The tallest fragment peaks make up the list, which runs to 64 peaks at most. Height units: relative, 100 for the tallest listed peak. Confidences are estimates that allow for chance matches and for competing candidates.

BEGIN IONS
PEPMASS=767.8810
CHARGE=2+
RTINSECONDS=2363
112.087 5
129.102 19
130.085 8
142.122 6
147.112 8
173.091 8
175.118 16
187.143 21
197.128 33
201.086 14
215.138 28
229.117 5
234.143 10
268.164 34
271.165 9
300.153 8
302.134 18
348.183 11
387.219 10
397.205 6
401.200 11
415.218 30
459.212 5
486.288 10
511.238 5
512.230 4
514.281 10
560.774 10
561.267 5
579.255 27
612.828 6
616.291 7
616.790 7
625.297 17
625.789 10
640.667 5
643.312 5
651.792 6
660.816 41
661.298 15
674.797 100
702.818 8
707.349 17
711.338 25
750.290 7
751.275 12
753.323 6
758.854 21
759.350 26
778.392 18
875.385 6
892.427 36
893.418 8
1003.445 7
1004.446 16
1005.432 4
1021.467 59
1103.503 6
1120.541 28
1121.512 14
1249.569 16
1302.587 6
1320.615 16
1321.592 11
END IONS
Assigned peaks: y1 (147.112), y2 (234.143), y3 (348.183), y5 (579.255), y6 (707.349), y7 (778.392), y8 (892.427), y9 (1021.467), y9++ (511.238), y10 (1120.541), y10++ (560.774), y11 (1249.569), y11++ (625.297), y12 (1320.615), y12++ (660.816), y13++ (711.338), b2 (215.138), b4 (415.218), b5 (514.281), y1-H2O (129.102), y1-NH3 (130.085), y4-NH3 (459.212), y9-H2O (1003.445), y9-NH3 (1004.446), y10-NH3 (1103.503), y11-H2O++ (616.291), y11-NH3++ (616.790), y12-H2O (1302.587), y13-NH3++ (702.818), b2-H2O (197.128), b3-H2O (268.164), b4-H2O (397.205), a2 (187.143), a4 (387.219), a5 (486.288), internal TA (173.091), internal AE (201.086), internal EV (229.117), internal AEV (300.153), internal TAE (302.134), internal TAEV (401.200)
Call: LTAEVENAKCQNSK [0.99]
PTMs: none
Molecular formula: C62H107N19O24S
Calculated mass: 1533.7457 Da
Precursor mass error: +1.1 ppm
Measured neutral mass: 1533.747 Da

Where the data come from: Species listed for the study: Homo sapiens and Mus musculus. Digestion protease: trypsin. Mass spectrometer: Q Exactive.